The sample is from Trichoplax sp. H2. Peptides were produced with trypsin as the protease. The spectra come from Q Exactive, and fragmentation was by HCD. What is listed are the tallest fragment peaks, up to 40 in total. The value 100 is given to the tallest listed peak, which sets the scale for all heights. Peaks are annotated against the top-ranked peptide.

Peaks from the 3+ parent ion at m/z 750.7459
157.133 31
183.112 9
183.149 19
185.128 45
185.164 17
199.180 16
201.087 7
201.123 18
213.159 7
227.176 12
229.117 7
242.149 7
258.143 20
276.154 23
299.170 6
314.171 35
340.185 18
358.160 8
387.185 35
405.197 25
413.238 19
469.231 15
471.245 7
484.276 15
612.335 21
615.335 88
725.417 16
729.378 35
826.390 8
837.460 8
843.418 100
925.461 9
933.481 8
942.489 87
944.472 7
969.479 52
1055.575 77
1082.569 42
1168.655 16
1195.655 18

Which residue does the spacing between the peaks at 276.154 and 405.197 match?
The gap is 129.043, which matches glutamate (E), residue mass 129.043.

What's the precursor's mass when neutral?
2249.216 Da = 3 × (m/z − 1.00728).

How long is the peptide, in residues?
Length: 20 residues.

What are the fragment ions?
  276.15 y2 +EK
  405.20 y3 +E
  615.34 y5 +PI
  729.38 y6 +N
  843.42 y7 +N
  942.49 y8 +V
  1055.58 y9 +L
  1168.66 y10 +L
  185.13 b2 +LA
  314.17 b3 +E
  413.24 b4 +V
  484.28 b5 +A
  612.34 b6 +Q
  725.42 b7 +L
  969.48 b9 +ED
  1082.57 b10 +L
  1195.66 b11 +L
  258.14 y2-H2O
  387.19 y3-H2O
  826.39 y7-NH3
  925.46 y8-NH3
  157.13 a2
  185.16 LV-CO internal
  199.18 LL-CO internal
  201.09 AE internal
  201.12 EV-CO internal
  213.16 LV internal
  227.18 LL internal
  229.12 EV internal
  242.15 QL internal
  299.17 VAQ internal
  340.19 PIE internal
  358.16 LED internal
  469.23 PIEE internal
  471.25 LEDL internal

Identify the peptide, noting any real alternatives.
{"LAEVAQLEDLLLVNNPIEEK": 0.99}